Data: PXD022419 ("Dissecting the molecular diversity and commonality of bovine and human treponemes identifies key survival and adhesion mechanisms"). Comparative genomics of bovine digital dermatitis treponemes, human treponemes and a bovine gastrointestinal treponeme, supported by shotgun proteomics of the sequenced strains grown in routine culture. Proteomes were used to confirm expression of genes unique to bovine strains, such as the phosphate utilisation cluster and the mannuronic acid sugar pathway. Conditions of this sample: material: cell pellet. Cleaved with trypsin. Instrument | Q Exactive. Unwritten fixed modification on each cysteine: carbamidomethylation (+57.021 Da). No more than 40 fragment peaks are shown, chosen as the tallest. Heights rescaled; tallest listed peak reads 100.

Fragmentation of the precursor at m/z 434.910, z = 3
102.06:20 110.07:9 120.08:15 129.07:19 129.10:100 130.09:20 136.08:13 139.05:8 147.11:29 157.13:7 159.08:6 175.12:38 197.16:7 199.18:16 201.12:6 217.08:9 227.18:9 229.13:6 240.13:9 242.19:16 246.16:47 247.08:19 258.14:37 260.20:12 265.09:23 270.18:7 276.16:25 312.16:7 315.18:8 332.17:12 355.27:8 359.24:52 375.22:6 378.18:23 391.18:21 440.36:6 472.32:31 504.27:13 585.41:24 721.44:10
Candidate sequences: {"LKIIDSEIDEK": "99%"}
Matched intensity: 39%; Cleavages seen: 6 of 10; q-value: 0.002; Protein: Phospho-sugar mutase (pgcA, A0A0B7H150); Residues: 204-214; Measured neutral mass: 1301.708 Da
Annotated peaks:
- 147.11: y(1)
- 276.16: y(2)
- 391.18: y(3)
- 504.27: y(4)
- 242.19: b(2)
- 355.27: b(3)
- 129.10: y(1)-H2O
- 130.09: y(1)-NH3
- 258.14: y(2)-H2O
- 102.06: Imm-E